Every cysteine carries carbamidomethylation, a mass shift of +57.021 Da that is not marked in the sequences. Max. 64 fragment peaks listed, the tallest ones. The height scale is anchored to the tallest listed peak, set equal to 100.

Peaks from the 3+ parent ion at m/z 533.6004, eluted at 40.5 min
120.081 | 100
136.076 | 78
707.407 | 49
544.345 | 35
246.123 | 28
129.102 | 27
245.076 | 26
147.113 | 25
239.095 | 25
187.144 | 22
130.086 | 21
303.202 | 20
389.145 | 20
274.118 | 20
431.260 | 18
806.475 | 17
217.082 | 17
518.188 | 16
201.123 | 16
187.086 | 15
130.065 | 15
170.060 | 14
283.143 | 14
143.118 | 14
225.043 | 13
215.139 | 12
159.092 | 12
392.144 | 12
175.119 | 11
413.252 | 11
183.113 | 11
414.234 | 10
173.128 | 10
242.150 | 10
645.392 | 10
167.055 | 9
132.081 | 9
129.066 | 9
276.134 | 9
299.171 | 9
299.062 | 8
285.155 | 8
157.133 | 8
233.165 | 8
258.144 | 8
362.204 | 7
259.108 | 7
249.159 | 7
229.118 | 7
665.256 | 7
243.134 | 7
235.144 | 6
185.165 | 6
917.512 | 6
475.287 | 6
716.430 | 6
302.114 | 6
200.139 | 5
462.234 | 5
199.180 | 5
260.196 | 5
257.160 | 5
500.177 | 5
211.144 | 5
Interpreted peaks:
immonium F	120.081
y1-H2O+	129.102
y1-NH3+	130.086
immonium Y	136.076
y1+	147.113
immonium W	159.092
internal DE-CO	217.082
internal LQ	242.150
internal DE	245.076
a2+	246.123
b2+	274.118
internal FQ	276.134
internal QGV	285.155
internal LQG	299.171
internal WD	302.114
y3+	303.202
b3+	389.145
internal DEF	392.144
y4-H2O+	413.252
y4-NH3+	414.234
y4+	431.260
internal YLQG	462.234
b4-H2O+	500.177
b4+	518.188
y5+	544.345
b5+	665.256
y6+	707.407
y7+	806.475
y8-NH3+	917.512
Candidate sequences:
1) SWDEFQVYLQGVK [confident, 99%]
Modifications: none
Theoretical neutral mass: 1597.7777 Da
Error: +1.1 ppm
Share of listed intensity explained: 64%
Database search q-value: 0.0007
Protein: Extracellular solute-binding protein, family 1 (Cst_c02430, L7VKI9)
Species: Thermoclostridium stercorarium
Neutral mass: 1597.779 Da
Order taken from the database: S1-W2, G11-V12

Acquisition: Sample conditions: organism: SEM1b microbial consortium (Ruminiclostridium thermocellum, Coprothermobacter proteolyticus, Methanothermobacter thermautotrophicus and others); material: cells from culture; medium: spruce cellulose medium; time: 18 h. Digestion protease: trypsin. Fragmentation by HCD; spectra measured on Q Exactive.